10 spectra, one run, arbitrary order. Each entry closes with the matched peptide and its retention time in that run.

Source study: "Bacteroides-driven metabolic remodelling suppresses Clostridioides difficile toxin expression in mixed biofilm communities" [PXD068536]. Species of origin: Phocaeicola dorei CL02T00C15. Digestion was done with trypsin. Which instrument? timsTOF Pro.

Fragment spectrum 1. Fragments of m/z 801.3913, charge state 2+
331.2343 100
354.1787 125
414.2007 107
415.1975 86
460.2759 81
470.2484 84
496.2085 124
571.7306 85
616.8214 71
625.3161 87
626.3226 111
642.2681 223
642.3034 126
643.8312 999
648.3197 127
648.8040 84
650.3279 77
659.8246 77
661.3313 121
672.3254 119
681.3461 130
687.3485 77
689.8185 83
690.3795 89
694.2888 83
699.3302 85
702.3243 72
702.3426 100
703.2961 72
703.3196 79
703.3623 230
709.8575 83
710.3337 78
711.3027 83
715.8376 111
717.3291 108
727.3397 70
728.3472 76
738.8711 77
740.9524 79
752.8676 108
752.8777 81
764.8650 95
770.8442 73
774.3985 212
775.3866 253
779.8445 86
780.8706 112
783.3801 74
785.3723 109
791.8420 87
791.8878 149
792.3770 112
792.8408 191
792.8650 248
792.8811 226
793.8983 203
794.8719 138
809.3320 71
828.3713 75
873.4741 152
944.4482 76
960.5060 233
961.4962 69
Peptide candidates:
  EGEPTQSVADQEAIK [99%]
Assigned peaks: y3 331.2343, internal-PTQS 414.2007, y4 460.2759, b5-H2O 496.2085, b6 642.2681, y12++ 643.8312, y6 703.3623, b7-H2O 711.3027, y14-NH3++ 728.3472, y7 774.3985, precursor-H2O++ 792.3770, precursor-NH3++ 792.8650, b8 828.3713, y8 873.4741, y9 960.5060
Elution time: 27.2 minutes

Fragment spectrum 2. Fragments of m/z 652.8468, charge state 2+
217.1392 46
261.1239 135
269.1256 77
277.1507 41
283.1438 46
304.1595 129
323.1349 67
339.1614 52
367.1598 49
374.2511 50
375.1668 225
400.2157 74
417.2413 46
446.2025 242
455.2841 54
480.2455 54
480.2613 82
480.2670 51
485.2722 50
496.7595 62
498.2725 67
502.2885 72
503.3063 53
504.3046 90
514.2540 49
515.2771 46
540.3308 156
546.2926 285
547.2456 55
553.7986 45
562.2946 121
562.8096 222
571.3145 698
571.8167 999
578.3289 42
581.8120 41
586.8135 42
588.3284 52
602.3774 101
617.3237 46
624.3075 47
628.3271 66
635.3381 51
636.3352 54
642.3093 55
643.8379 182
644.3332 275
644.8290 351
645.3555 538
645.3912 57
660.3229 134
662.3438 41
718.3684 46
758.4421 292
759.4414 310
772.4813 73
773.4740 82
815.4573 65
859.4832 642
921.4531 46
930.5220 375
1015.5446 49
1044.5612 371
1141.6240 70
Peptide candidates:
  YPNATIVEIER [99%]
Assigned peaks: b2 261.1239, y2 304.1595, b3 375.1668, y3-NH3 400.2157, y3 417.2413, b4 446.2025, internal-IVEI 455.2841, y4 546.2926, b5 547.2456, y10-NH3++ 562.8096, y10++ 571.3145, y5-NH3 628.3271, precursor-H2O++ 643.8379, precursor-NH3++ 644.3332, precursor-NH3++ M+1 644.8290, y5 645.3555, b6 660.3229, y6 758.4421, y7 859.4832, y8 930.5220, y9 1044.5612, y10 1141.6240
Elution time: 38.9 minutes

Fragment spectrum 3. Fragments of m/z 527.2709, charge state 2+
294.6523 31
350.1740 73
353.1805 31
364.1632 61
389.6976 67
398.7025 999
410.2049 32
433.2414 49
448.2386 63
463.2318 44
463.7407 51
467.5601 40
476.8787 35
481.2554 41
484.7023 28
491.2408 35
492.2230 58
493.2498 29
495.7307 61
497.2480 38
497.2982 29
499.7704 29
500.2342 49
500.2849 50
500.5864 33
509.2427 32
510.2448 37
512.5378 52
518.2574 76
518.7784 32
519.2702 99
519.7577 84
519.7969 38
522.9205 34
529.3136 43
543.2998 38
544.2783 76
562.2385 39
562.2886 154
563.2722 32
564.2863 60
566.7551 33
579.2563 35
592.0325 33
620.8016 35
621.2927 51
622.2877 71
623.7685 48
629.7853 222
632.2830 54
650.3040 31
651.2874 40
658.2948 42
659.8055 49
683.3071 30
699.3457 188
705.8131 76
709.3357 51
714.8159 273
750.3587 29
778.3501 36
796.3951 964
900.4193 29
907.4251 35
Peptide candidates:
  GTVPHEQSAK [99%]
Assigned peaks: y6++ 350.1740, internal-PHE 364.1632, y7-H2O++ 389.6976, y7++ 398.7025, y4 433.2414, y8++ 448.2386, internal-VPHE 463.2318, internal-PHEQ 492.2230, precursor-H2O++ 518.2574, y5-H2O 544.2783, y5 562.2886, internal-PHEQS 579.2563, b6 621.2927, y6 699.3457, y7 796.3951, b9 907.4251
Elution time: 15.0 minutes

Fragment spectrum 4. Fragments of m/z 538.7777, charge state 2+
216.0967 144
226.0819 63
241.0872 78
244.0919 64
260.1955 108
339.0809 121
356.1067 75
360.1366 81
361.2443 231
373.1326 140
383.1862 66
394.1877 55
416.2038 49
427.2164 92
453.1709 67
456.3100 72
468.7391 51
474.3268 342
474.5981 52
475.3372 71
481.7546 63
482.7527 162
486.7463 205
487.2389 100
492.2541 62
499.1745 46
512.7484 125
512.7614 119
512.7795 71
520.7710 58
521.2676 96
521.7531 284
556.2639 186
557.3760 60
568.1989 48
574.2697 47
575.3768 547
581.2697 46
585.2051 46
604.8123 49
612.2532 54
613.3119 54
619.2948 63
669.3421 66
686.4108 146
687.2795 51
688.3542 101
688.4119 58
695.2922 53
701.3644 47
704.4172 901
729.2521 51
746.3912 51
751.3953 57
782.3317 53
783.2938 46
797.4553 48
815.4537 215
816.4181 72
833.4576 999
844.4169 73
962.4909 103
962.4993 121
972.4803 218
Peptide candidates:
  NEEETLTLK [99%]
Assigned peaks: a2 216.0967, b2-H2O 226.0819, b2 244.0919, y2 260.1955, b3-NH3 356.1067, internal-EET 360.1366, y3 361.2443, b3 373.1326, y4 474.3268, y8++ 481.7546, y5 575.3768, y6-H2O 686.4108, y6 704.4172, y7-H2O 815.4537, y7 833.4576, y8 962.4993
Elution time: 30.2 minutes

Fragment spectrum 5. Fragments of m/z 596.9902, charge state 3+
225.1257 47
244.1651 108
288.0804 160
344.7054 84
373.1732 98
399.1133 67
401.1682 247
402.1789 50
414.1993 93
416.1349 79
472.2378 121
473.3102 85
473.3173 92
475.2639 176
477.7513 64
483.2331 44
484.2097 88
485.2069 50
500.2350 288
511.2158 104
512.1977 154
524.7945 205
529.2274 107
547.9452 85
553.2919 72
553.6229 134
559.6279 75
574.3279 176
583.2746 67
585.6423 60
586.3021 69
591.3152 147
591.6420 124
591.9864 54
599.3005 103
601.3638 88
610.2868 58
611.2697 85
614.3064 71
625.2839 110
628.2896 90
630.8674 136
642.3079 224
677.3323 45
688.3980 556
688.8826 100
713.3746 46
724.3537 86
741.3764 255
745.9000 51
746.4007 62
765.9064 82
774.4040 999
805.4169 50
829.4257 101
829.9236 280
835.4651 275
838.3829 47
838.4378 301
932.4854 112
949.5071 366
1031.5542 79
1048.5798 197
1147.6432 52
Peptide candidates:
  LQGDDLVVNFSQTKPK [99%]
Assigned peaks: b2-NH3 225.1257, y2 244.1651, internal-GDD 288.0804, y6++ 344.7054, internal-GDDL 401.1682, b4 414.1993, y4 473.3102, y8++ 475.2639, b5-H2O 511.2158, b5-NH3 512.1977, y9++ 524.7945, b5 529.2274, y10++ 574.3279, precursor-NH3+++ 591.3152, y5 601.3638, b6-NH3 625.2839, y11++ 630.8674, b6 642.3079, y6 688.3980, b7-NH3 724.3537, b7 741.3764, y13++ 745.9000, y13++ M+1 746.4007, y14-NH3++ 765.9064, y14++ 774.4040, y15-H2O++ 829.4257, y15-NH3++ 829.9236, y7 835.4651, y15++ 838.4378, y8-NH3 932.4854, y8 949.5071, y9-NH3 1031.5542, y9 1048.5798, y10 1147.6432
Elution time: 39.7 minutes

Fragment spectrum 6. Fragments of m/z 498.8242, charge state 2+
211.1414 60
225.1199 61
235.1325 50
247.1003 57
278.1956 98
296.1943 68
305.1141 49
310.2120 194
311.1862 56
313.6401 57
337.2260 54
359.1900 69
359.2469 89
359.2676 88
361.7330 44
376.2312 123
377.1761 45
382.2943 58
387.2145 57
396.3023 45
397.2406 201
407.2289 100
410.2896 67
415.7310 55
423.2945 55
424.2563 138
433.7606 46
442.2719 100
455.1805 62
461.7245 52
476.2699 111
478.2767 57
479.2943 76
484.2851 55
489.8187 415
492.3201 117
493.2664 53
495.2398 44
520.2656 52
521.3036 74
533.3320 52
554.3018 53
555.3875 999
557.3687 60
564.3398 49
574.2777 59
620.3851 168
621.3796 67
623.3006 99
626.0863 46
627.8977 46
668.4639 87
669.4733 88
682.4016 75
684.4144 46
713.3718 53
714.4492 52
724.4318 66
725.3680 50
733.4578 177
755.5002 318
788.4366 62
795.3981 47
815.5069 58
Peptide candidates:
  QISIPVIVK [95%]
Assigned peaks: b2-NH3 225.1199, y5++ 278.1956, internal-IPV 310.2120, y3 359.2676, internal-IPVI 423.2945, b4-H2O 424.2563, b4 442.2719, precursor-H2O++ 489.8187, b5-H2O 521.3036, y5 555.3875, b6-H2O 620.3851, y6 668.4639, b7-H2O 733.4578, y7 755.5002
Elution time: 45.5 minutes

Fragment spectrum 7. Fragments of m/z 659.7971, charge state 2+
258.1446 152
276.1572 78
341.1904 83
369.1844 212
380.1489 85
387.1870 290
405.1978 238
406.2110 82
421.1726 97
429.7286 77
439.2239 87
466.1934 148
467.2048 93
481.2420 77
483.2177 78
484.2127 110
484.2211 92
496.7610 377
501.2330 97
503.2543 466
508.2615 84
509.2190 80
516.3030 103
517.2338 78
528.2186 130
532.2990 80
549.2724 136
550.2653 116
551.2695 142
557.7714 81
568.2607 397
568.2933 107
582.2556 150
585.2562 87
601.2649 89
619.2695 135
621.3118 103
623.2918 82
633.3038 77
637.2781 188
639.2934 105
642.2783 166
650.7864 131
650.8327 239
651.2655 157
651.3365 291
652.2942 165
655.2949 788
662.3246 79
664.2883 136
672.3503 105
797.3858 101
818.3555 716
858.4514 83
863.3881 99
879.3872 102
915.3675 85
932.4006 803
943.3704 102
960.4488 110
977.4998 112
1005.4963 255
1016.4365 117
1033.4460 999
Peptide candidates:
  DGITNYSYEEK [99%]
Assigned peaks: a3 258.1446, y2 276.1572, b4 387.1870, y3 405.1978, internal-TNYS 466.1934, b5-H2O 483.2177, b5 501.2330, y4 568.2607, y5-H2O 637.2781, precursor-H2O++ 650.7864, y5 655.2949, b6 664.2883, y6 818.3555, y7-NH3 915.3675, y7 932.4006, y8 1033.4460
Elution time: 30.0 minutes

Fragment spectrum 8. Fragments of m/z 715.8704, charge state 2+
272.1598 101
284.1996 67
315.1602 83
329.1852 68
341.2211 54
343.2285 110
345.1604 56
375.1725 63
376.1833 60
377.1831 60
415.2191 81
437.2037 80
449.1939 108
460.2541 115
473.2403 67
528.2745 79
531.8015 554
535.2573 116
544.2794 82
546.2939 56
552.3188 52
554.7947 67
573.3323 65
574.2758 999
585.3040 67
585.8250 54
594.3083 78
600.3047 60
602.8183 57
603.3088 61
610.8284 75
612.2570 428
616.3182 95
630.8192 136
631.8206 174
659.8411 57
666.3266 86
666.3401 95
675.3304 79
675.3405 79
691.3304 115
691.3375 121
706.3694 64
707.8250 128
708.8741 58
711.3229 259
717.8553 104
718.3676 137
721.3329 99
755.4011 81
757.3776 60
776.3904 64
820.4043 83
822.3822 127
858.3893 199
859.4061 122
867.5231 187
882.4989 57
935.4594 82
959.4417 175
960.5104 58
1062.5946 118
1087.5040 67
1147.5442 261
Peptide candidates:
  VAIPDIMDNSSLR [99%]
Assigned peaks: b3 284.1996, y10++ 574.2758, y11++ 630.8192, y12++ 666.3401, y6 691.3375, y7 822.3822, y8 935.4594, y10 1147.5442
Elution time: 46.8 minutes

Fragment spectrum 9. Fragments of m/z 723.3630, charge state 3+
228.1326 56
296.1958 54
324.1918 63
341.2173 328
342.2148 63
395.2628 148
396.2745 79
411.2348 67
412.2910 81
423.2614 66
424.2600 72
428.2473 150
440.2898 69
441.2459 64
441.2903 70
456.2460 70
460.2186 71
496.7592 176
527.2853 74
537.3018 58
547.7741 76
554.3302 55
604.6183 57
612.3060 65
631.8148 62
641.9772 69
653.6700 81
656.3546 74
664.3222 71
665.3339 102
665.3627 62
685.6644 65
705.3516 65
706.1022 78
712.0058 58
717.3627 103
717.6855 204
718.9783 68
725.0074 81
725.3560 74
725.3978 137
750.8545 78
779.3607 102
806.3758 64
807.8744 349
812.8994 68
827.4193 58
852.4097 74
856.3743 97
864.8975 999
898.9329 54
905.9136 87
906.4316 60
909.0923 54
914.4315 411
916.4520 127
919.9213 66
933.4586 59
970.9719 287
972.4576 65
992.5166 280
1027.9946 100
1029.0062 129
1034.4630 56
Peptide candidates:
  LNLVNGGGDAYNKGDYADALK [99%]
Assigned peaks: b2 228.1326, b3-NH3 324.1918, b3 341.2173, a4 412.2910, b4-NH3 423.2614, y4-H2O 428.2473, b4 440.2898, internal-NLVN 441.2459, b5-NH3 537.3018, y10++ 547.7741, b5 554.3302, y20+++ 685.6644, precursor-H2O+++ 717.3627, precursor-NH3+++ 717.6855, b8 725.3978, y14++ 750.8545, y15++ 779.3607, y16++ 807.8744, y8 852.4097, y17-NH3++ 856.3743, y17++ 864.8975, y18-NH3++ 905.9136, y18++ 914.4315, y19++ 970.9719, y20++ 1027.9946
Elution time: 38.6 minutes

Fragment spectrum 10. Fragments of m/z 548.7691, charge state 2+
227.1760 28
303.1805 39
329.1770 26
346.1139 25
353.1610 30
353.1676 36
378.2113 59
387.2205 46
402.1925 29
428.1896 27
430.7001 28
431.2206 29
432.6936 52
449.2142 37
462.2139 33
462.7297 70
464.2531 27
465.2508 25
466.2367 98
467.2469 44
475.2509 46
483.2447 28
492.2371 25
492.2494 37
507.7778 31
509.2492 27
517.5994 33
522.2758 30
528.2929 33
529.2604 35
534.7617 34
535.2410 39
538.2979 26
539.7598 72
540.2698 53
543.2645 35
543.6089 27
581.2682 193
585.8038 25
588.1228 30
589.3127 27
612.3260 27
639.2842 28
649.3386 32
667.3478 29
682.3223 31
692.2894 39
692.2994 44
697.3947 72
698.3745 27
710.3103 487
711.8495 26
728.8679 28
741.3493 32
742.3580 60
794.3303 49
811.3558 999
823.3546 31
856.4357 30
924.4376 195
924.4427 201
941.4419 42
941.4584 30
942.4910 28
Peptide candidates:
  ATITEDYQR [99%]
Assigned peaks: y2 303.1805, b4 387.2205, y3-NH3 449.2142, y7++ 462.7297, y3 466.2367, precursor-H2O++ 539.7598, y4 581.2682, y5-H2O 692.2994, y5 710.3103, y6-NH3 794.3303, y6 811.3558, y7 924.4427
Elution time: 24.7 minutes